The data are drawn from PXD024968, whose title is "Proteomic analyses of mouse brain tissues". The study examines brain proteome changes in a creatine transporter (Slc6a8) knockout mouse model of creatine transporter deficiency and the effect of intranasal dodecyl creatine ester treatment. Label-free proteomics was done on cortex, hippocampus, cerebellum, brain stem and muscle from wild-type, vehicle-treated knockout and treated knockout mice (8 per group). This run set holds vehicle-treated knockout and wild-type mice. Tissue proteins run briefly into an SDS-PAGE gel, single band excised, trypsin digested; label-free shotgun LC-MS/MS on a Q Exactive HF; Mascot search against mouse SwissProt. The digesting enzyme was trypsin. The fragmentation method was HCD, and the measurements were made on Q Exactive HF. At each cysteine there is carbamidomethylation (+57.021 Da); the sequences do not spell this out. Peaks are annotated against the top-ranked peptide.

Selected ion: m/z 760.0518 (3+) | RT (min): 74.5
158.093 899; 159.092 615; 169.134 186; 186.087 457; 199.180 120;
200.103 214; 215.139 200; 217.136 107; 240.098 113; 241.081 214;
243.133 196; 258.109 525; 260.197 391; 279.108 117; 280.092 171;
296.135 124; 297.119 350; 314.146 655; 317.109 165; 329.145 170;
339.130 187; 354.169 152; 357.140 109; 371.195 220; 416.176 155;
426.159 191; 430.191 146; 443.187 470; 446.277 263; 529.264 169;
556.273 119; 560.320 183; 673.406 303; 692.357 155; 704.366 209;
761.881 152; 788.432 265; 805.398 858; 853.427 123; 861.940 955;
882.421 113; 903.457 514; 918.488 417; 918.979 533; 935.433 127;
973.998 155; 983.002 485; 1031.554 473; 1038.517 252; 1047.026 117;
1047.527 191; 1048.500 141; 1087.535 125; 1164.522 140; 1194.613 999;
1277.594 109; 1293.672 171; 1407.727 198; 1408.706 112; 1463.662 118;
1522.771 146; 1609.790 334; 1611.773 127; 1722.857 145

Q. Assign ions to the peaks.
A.
260.20: y2 +LK
446.28: y3 +W
560.32: y4 +N
673.41: y5 +L
788.43: y6 +D
903.46: y7 +D
1031.55: y8 +K
1194.61: y9 +Y
1407.73: y11 +NV
704.37: y11++
761.88: y12++ +D
1609.79: y13 +S
805.40: y13++
1722.86: y14 +L
861.94: y14++
918.49: y15++ +I
983.00: y16++ +E
1047.03: y17++ +Q
186.09: b2 +NA
314.15: b3 +Q
443.19: b4 +E
556.27: b5 +I
853.43: y14-NH3++
974.00: y16-H2O++
1038.52: y17-NH3++
296.14: b3-H2O
297.12: b3-NH3
426.16: b4-NH3
158.09: a2
200.10: int AQ
215.14: int EI-CO
240.10: int QE-H2O
243.13: int EI
258.11: int QE
317.11: int SDN
329.15: int AQE
371.20: int QEI
416.18: int SDNV
430.19: int LSDN
159.09: immonium W
1047.53: y17++ 13C

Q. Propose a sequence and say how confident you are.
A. NAQEILSDNVYKDDLNWLK
Conf.: 99%

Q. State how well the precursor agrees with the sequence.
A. The computed m/z is 760.0499; the error is therefore +2.6 ppm.

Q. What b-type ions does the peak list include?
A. b2, b3, b4 and b5.